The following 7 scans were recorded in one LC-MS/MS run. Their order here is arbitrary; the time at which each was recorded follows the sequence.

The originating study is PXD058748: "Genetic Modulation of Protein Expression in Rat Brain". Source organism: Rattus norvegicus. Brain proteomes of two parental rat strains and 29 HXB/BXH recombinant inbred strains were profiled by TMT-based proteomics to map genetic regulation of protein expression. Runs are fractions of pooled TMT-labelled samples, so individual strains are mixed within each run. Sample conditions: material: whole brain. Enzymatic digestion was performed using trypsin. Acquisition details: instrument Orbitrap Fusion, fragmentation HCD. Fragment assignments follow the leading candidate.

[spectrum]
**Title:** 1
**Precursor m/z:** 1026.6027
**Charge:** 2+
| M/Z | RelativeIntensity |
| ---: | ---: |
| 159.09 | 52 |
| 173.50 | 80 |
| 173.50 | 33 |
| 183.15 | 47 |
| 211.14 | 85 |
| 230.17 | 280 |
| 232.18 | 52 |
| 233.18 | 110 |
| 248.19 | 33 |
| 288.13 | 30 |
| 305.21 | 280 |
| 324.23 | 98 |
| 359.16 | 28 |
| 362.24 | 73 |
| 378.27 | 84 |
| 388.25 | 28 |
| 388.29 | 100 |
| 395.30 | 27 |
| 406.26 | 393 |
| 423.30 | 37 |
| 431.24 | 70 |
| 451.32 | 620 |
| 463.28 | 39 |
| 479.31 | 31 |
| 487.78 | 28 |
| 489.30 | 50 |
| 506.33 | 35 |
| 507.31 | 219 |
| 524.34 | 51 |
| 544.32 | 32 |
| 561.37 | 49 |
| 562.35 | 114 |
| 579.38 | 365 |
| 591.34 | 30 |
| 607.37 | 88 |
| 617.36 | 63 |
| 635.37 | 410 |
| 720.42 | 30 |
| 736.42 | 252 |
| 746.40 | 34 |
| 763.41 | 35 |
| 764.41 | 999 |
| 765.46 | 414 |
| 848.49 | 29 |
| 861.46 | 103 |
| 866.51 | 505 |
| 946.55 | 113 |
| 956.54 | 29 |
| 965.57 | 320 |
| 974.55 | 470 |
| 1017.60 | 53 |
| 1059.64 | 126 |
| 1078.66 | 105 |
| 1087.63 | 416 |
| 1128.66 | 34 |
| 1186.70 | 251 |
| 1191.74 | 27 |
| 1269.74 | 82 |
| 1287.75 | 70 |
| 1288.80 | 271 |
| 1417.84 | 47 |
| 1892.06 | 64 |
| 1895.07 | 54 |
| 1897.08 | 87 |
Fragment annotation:
- 159.09: immonium W
- 183.15: int PL-CO
- 211.14: int PL
- 288.13: int TW
- 305.21: tag ion
- 324.23: int PLI
- 359.16: int TQE
- 378.27: a1+
- 406.26: b1+
- 423.30: int PLIV
- 451.32: y1+
- 479.31: a2+
- 489.30: b2-H2O+
- 507.31: b2+
- 561.37: y2-H2O+
- 562.35: y2-NH3+
- 579.38: y2+
- 607.37: a3+
- 617.36: b3-H2O+
- 635.37: b3+
- 736.42: a4+
- 746.40: b4-H2O+
- 764.41: b4+
- 765.46: y3+
- 848.49: y4-H2O+
- 861.46: b5+
- 866.51: y4+
- 946.55: a6+
- 956.54: b6-H2O+
- 965.57: y5+
- 974.55: b6+
- 1017.60: precursor-H2O++
- 1059.64: a7+
- 1078.66: y6+
- 1087.63: b7+
- 1186.70: b8+
- 1191.74: y7+
- 1269.74: b9-H2O+
- 1287.75: b9+
- 1288.80: y8+
- 1417.84: y9+
ID: [TMTpro]-TTQEPLIVTWQK[TMTpro]
Confidence: 99%
Retention time: 70.5 min

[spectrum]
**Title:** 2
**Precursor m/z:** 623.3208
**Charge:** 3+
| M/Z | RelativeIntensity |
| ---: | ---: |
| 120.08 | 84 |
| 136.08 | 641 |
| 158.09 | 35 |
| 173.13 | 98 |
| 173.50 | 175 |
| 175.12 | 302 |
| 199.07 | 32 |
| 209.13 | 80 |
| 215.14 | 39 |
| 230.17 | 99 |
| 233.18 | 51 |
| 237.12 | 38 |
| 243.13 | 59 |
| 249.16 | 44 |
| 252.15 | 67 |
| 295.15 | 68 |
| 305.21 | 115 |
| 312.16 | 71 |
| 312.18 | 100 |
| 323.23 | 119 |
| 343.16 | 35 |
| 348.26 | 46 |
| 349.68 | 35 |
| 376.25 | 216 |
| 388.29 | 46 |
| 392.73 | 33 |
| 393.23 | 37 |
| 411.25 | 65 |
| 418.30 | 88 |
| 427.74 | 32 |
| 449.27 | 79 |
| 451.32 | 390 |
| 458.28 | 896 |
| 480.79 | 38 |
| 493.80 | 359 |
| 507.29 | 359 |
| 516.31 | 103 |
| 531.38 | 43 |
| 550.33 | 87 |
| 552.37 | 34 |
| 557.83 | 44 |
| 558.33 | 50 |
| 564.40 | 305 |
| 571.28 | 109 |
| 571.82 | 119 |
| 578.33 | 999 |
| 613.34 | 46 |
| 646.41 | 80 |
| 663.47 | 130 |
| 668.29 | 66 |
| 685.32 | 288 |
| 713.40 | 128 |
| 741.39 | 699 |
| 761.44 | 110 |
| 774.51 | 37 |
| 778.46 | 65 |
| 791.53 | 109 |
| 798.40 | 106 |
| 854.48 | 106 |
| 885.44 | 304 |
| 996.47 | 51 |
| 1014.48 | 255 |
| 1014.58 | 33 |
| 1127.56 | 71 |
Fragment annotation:
- 136.08: immonium Y
- 158.09: y1-NH3+
- 175.12: y1+
- 215.14: int LE-CO
- 243.13: int LE
- 295.15: y2-NH3+
- 305.21: tag ion
- 312.18: y2+
- 343.16: y5++
- 348.26: a1+
- 376.25: b1+
- 411.25: y3+
- 507.29: b2+
- 550.33: a3+
- 571.28: y4+
- 578.33: b3+
- 668.29: y5-NH3+
- 685.32: y5+
- 713.40: a4+
- 741.39: b4+
- 798.40: y6+
- 854.48: b5+
- 885.44: y7+
- 996.47: y8-H2O+
- 1014.48: y8+
- 1127.56: y9+
ID: [TMTpro]-AMAYLESINC[Carbamidomethyl]VHR
Confidence: 99%
Retention time: 60.7 min

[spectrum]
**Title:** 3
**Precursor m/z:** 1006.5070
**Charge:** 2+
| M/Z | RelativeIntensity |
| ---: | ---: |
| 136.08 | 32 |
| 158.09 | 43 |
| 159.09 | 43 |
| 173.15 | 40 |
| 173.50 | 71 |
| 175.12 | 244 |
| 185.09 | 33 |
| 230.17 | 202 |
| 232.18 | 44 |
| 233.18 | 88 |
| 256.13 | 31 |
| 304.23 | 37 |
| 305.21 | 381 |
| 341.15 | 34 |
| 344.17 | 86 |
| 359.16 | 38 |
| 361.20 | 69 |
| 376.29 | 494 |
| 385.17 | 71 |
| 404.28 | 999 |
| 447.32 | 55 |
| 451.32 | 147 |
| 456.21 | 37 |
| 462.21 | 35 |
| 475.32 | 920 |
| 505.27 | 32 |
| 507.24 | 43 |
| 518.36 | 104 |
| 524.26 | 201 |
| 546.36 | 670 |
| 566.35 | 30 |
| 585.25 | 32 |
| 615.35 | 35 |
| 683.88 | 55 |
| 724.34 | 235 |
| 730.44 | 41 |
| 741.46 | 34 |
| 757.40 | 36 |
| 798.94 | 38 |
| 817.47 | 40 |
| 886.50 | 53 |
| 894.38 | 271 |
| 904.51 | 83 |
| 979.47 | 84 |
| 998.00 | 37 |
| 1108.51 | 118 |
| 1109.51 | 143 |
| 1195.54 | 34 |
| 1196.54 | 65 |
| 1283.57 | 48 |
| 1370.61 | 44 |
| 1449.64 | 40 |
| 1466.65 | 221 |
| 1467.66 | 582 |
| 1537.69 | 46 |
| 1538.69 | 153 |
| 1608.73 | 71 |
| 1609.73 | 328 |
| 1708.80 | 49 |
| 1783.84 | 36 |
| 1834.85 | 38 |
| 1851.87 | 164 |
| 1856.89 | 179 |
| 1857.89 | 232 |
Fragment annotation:
- 136.08: immonium Y
- 158.09: y1-NH3+
- 159.09: immonium W
- 175.12: y1+
- 185.09: int PS
- 256.13: int APS
- 305.21: tag ion
- 344.17: y2-NH3+
- 359.16: int PSSS
- 361.20: y2+
- 376.29: a1+
- 385.17: int PSAE
- 404.28: b1+
- 447.32: a2+
- 456.21: int PSSSP
- 475.32: b2+
- 507.24: y3-NH3+
- 518.36: a3+
- 524.26: y3+
- 546.36: b3+
- 585.25: int PSAEAE
- 724.34: y5+
- 730.44: b5+
- 817.47: b6+
- 886.50: b7-H2O+
- 904.51: b7+
- 998.00: precursor-NH3++
- 1108.51: y9+
- 1109.51: y9+ iso1
- 1195.54: y10+
- 1449.64: y13-NH3+
- 1466.65: y13+
- 1537.69: y14+
- 1608.73: y15+
ID: [TMTpro]-VAAPSSSPSAEAEYWR
Confidence: 99%
Retention time: 43.5 min

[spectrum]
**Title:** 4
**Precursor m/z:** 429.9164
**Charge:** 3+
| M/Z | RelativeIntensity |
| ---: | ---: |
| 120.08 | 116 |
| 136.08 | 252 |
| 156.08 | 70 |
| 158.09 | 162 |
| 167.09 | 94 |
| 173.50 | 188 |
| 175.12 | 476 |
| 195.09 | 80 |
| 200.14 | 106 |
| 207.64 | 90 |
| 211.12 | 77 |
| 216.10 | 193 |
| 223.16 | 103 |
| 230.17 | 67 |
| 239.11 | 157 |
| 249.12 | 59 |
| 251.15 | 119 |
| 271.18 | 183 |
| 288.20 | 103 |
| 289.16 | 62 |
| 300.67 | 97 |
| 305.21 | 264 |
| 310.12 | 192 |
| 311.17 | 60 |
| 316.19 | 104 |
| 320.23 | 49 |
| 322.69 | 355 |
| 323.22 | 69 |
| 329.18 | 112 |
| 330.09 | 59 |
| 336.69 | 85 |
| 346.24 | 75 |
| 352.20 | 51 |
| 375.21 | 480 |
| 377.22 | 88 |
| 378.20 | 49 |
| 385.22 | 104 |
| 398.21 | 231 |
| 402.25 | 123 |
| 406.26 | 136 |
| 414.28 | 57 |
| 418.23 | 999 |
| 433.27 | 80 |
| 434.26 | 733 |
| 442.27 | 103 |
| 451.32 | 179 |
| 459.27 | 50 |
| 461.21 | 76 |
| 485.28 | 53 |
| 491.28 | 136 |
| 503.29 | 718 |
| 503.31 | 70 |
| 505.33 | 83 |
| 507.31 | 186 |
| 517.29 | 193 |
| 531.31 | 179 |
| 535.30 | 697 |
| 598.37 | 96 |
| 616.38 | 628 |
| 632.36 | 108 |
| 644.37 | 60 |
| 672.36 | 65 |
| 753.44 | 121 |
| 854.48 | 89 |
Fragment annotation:
- 158.09: y1-NH3+
- 175.12: y1+
- 211.12: int TH-CO
- 216.10: int TN
- 223.16: int HL-CO
- 239.11: int TH
- 251.15: int HL
- 271.18: y2-NH3+
- 288.20: y2+
- 305.21: tag ion
- 311.17: int LTN-H2O
- 329.18: int LTN
- 336.69: b3++
- 352.20: int THL
- 377.22: y6++
- 385.22: y3-NH3+
- 402.25: y3+
- 406.26: a1+
- 434.26: b1+
- 485.28: y4-H2O+
- 503.29: y4+
- 507.31: a2+
- 517.29: b2-H2O+
- 535.30: b2+
- 598.37: y5-H2O+
- 616.38: y5+
- 644.37: a3+
- 672.36: b3+
- 753.44: y6+
- 854.48: y7+
ID: [TMTpro]-ETHLTNLR
Confidence: 99%
Retention time: 12.6 min

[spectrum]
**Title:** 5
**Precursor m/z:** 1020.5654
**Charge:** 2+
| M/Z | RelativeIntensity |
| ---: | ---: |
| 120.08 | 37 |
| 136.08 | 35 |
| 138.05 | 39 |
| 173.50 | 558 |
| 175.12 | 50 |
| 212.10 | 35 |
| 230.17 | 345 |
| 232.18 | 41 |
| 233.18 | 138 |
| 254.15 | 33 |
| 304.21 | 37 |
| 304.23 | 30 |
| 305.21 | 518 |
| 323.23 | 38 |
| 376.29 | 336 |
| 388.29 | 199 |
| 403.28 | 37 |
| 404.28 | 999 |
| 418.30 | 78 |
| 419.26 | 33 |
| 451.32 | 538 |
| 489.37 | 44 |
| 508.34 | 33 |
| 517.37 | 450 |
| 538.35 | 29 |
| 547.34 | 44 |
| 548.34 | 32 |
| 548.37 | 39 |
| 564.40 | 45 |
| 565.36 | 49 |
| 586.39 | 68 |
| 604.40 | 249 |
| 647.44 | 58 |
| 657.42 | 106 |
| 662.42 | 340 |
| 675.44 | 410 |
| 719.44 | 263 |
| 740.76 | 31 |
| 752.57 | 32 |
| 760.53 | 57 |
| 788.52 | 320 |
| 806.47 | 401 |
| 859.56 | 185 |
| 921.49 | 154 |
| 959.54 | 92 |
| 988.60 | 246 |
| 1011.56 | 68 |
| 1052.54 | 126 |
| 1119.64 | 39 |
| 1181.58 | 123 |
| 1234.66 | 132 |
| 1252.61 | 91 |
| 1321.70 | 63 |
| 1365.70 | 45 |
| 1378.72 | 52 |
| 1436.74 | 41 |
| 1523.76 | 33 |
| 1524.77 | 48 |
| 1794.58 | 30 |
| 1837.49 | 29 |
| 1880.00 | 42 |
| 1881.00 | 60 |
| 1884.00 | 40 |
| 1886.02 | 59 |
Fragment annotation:
- 212.10: int PN
- 305.21: tag ion
- 376.29: a1+
- 404.28: b1+
- 451.32: y1+
- 489.37: a2+
- 517.37: b2+
- 548.34: y2-NH3+
- 565.36: y2+
- 586.39: b3-H2O+
- 604.40: b3+
- 647.44: a4+
- 657.42: b4-H2O+
- 662.42: y3+
- 675.44: b4+
- 719.44: y4+
- 760.53: a5+
- 788.52: b5+
- 806.47: y5+
- 859.56: b6+
- 921.49: y6+
- 988.60: b7+
- 1011.56: precursor-H2O++
- 1052.54: y7+
- 1119.64: b8+
- 1181.58: y8+
- 1234.66: b9+
- 1252.61: y9+
- 1321.70: b10+
- 1365.70: y10+
- 1378.72: b11+
- 1436.74: y11+
- 1523.76: y12+
- 1524.77: y12+ iso1
ID: [TMTpro]-VISALAEMDSGPNK[TMTpro]
Confidence: 99%
Retention time: 79.3 min

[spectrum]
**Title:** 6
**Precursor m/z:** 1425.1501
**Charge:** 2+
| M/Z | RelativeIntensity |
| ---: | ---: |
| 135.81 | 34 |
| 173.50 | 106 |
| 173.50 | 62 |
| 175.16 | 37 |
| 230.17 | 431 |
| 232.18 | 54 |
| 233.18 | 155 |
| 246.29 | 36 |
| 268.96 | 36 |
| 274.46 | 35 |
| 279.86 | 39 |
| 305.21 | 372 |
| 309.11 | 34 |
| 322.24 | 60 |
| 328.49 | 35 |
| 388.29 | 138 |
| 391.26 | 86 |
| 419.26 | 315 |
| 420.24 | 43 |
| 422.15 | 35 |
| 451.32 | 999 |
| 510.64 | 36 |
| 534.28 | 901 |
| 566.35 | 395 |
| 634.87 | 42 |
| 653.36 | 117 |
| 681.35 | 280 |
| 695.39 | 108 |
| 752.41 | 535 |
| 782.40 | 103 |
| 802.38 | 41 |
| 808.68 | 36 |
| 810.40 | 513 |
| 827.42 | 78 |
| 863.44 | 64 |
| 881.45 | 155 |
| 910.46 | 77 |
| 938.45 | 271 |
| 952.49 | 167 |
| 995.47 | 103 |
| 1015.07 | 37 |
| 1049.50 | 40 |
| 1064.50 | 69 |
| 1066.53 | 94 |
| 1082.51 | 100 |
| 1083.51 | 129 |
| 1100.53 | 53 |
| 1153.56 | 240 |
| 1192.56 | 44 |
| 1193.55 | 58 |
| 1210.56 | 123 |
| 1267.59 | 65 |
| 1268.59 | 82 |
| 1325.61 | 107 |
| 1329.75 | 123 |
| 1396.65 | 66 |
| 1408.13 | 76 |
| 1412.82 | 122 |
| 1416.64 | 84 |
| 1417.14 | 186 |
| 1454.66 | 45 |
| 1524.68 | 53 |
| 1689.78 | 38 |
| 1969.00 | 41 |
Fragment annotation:
- 305.21: tag ion
- 391.26: a1+
- 419.26: b1+
- 451.32: y1+
- 534.28: b2+
- 566.35: y2+
- 653.36: a3+
- 681.35: b3+
- 695.39: y3+
- 752.41: y4+
- 782.40: a4+
- 810.40: b4+
- 863.44: y5-H2O+
- 881.45: y5+
- 910.46: a5+
- 938.45: b5+
- 952.49: y6+
- 995.47: b6+
- 1049.50: y7-NH3+
- 1064.50: b7-H2O+
- 1066.53: y7+
- 1082.51: b7+
- 1083.51: b7+ iso1
- 1153.56: y8+
- 1192.56: b8-H2O+
- 1193.55: b8-H2O+ iso1
- 1210.56: b8+
- 1267.59: b9+
- 1268.59: y9+
- 1325.61: y10+
- 1416.64: precursor-NH3++
- 1417.14: precursor-NH3++ iso1
- 1454.66: y11+
- 1524.68: b11+
ID: [TMTpro]-NDFEQGSQGQEGDSNAEGEDK[TMTpro]
Confidence: 99%
Retention time: 22.4 min

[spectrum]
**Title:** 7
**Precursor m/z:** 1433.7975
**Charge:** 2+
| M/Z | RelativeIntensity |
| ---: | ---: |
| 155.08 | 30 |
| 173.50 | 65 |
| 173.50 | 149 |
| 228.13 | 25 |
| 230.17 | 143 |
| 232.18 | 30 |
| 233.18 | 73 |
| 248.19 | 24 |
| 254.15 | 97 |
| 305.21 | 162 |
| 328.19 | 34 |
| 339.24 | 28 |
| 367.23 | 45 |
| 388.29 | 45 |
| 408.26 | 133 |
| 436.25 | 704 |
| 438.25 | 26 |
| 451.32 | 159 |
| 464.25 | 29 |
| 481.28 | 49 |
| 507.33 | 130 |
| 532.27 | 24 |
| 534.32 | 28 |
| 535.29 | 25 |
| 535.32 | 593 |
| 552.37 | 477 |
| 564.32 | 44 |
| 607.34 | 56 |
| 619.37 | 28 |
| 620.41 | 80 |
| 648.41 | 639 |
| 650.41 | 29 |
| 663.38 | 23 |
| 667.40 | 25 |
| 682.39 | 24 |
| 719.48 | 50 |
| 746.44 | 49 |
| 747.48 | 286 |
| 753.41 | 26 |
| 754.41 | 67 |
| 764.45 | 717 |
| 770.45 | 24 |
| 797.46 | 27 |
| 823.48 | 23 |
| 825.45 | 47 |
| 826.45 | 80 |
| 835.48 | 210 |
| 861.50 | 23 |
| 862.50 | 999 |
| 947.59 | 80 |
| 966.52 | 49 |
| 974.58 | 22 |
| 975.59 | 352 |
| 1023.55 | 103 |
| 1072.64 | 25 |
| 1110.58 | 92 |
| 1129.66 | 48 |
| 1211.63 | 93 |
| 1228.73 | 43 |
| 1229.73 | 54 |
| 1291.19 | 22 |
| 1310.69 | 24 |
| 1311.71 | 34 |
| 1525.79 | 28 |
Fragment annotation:
- 155.08: int PG
- 228.13: int IN
- 254.15: int PGV
- 305.21: tag ion
- 328.19: int LVD
- 367.23: int LPGV
- 408.26: a1+
- 436.25: b1+
- 451.32: y1+
- 481.28: int PGVIN
- 507.33: a2+
- 535.32: b2+
- 552.37: y2+
- 620.41: a3+
- 648.41: b3+
- 667.40: y3+
- 719.48: a4+
- 746.44: y4-H2O+
- 747.48: b4+
- 764.45: y4+
- 835.48: y5+
- 862.50: b5+
- 947.59: a6+
- 966.52: y6+
- 975.59: b6+
- 1023.55: y7+
- 1072.64: b7+
- 1110.58: y8+
- 1129.66: b8+
- 1211.63: y9+
- 1228.73: b9+
- 1229.73: b9+ iso1
- 1310.69: y10+
- 1311.71: y10+ iso1
- 1525.79: y12+
ID: [TMTpro]-MVLVDLPGVINTVTSGMAPDTK[TMTpro]
Confidence: 99%
Retention time: 98.5 min